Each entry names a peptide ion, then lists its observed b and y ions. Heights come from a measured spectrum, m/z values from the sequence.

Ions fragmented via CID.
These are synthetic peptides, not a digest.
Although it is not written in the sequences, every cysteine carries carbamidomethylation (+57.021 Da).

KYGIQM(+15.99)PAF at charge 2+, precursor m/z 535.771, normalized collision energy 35
m/z = 166.086 rel_int = 0.14 ann = y1; m/z = 237.123 rel_int = 0.02 ann = y2; m/z = 292.166 rel_int = 0.06 ann = b2; m/z = 334.176 rel_int = 0.57 ann = y3; m/z = 349.187 rel_int = 0.02 ann = b3;
m/z = 369.186 rel_int = 0.05 ann = b6^2+; m/z = 417.713 rel_int = 0.07 ann = b7^2+; m/z = 453.231 rel_int = 1.00 ann = b8^2+; m/z = 462.271 rel_int = 0.35 ann = b4; m/z = 481.212 rel_int = 0.25 ann = y4;
m/z = 590.330 rel_int = 0.20 ann = b5; m/z = 609.270 rel_int = 0.48 ann = y5; m/z = 722.354 rel_int = 0.04 ann = y6; m/z = 737.365 rel_int = 0.78 ann = b6; m/z = 779.376 rel_int = 0.10 ann = y7;
m/z = 905.455 rel_int = 0.54 ann = b8

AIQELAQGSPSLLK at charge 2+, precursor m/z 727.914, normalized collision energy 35
m/z = 260.197 rel_int = 0.08 ann = y2; m/z = 313.187 rel_int = 0.05 ann = b3; m/z = 373.281 rel_int = 0.04 ann = y3; m/z = 442.230 rel_int = 0.17 ann = b4; m/z = 460.313 rel_int = 0.03 ann = y4;
m/z = 555.314 rel_int = 0.36 ann = b5; m/z = 557.366 rel_int = 0.90 ann = y5; m/z = 626.351 rel_int = 0.60 ann = b6; m/z = 635.854 rel_int = 0.32 ann = y12^2+; m/z = 644.398 rel_int = 0.42 ann = y6;
m/z = 692.396 rel_int = 0.01 ann = y13^2+; m/z = 701.419 rel_int = 1.00 ann = y7; m/z = 754.409 rel_int = 0.37 ann = b7; m/z = 811.431 rel_int = 0.36 ann = b8; m/z = 829.478 rel_int = 0.58 ann = y8;
m/z = 898.463 rel_int = 0.67 ann = b9; m/z = 900.515 rel_int = 0.76 ann = y9; m/z = 995.516 rel_int = 0.01 ann = b10; m/z = 1013.599 rel_int = 0.16 ann = y10; m/z = 1082.548 rel_int = 0.05 ann = b11;
m/z = 1142.642 rel_int = 0.13 ann = y11; m/z = 1195.632 rel_int = 0.11 ann = b12; m/z = 1270.700 rel_int = 0.02 ann = y12; m/z = 1308.716 rel_int = 0.19 ann = b13

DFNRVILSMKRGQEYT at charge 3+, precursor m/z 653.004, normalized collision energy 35
m/z = 263.103 rel_int = 0.01 ann = b2; m/z = 267.127 rel_int = 0.03 ann = b4^2+; m/z = 283.129 rel_int = 0.05 ann = y2; m/z = 316.661 rel_int = 0.05 ann = b5^2+; m/z = 373.203 rel_int = 0.08 ann = b6^2+;
m/z = 377.146 rel_int = 0.04 ann = b3; m/z = 429.745 rel_int = 0.08 ann = b7^2+; m/z = 441.227 rel_int = 0.03 ann = y7^2+; m/z = 473.261 rel_int = 0.08 ann = b8^2+; m/z = 506.748 rel_int = 0.03 ann = y8^2+;
m/z = 533.247 rel_int = 0.09 ann = b4; m/z = 538.781 rel_int = 0.07 ann = b9^2+; m/z = 540.230 rel_int = 0.03 ann = y4; m/z = 550.264 rel_int = 0.16 ann = y9^2+; m/z = 597.251 rel_int = 0.05 ann = y5;
m/z = 606.806 rel_int = 0.12 ann = y10^2+; m/z = 632.315 rel_int = 1.00 ann = b5; m/z = 680.880 rel_int = 0.14 ann = b11^2+; m/z = 709.390 rel_int = 0.05 ann = b12^2+; m/z = 712.882 rel_int = 0.04 ann = y12^2+;
m/z = 745.399 rel_int = 0.51 ann = b6; m/z = 753.353 rel_int = 0.12 ann = y6; m/z = 773.420 rel_int = 0.28 ann = b13^2+; m/z = 790.932 rel_int = 0.07 ann = y13^2+; m/z = 837.941 rel_int = 0.80 ann = b14^2+;
m/z = 847.954 rel_int = 0.05 ann = y14^2+; m/z = 858.483 rel_int = 0.24 ann = b7; m/z = 881.448 rel_int = 0.11 ann = y7; m/z = 919.473 rel_int = 0.74 ann = b15^2+; m/z = 921.488 rel_int = 0.03 ann = y15^2+;
m/z = 945.515 rel_int = 0.16 ann = b8; m/z = 1012.488 rel_int = 0.07 ann = y8; m/z = 1076.556 rel_int = 0.11 ann = b9; m/z = 1099.520 rel_int = 0.09 ann = y9; m/z = 1212.604 rel_int = 0.01 ann = y10

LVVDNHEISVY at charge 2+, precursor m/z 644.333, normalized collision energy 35
m/z = 182.081 rel_int = 0.05 ann = y1; m/z = 213.160 rel_int = 0.11 ann = b2; m/z = 281.150 rel_int = 0.15 ann = y2; m/z = 312.228 rel_int = 0.04 ann = b3; m/z = 368.182 rel_int = 0.21 ann = y3;
m/z = 427.255 rel_int = 0.04 ann = b4; m/z = 431.209 rel_int = 0.01 ann = y7^2+; m/z = 460.745 rel_int = 0.04 ann = b8^2+; m/z = 481.266 rel_int = 0.11 ann = y4; m/z = 488.722 rel_int = 0.17 ann = y8^2+;
m/z = 504.261 rel_int = 0.62 ann = b9^2+; m/z = 538.256 rel_int = 0.14 ann = y9^2+; m/z = 541.298 rel_int = 0.02 ann = b5; m/z = 553.796 rel_int = 0.78 ann = b10^2+; m/z = 587.791 rel_int = 0.04 ann = y10^2+;
m/z = 610.308 rel_int = 0.02 ann = y5; m/z = 678.357 rel_int = 0.02 ann = b6; m/z = 747.367 rel_int = 0.03 ann = y6; m/z = 807.400 rel_int = 0.07 ann = b7; m/z = 861.410 rel_int = 0.05 ann = y7;
m/z = 920.484 rel_int = 1.00 ann = b8; m/z = 976.437 rel_int = 0.23 ann = y8; m/z = 1007.516 rel_int = 0.52 ann = b9; m/z = 1075.505 rel_int = 0.35 ann = y9; m/z = 1106.584 rel_int = 0.63 ann = b10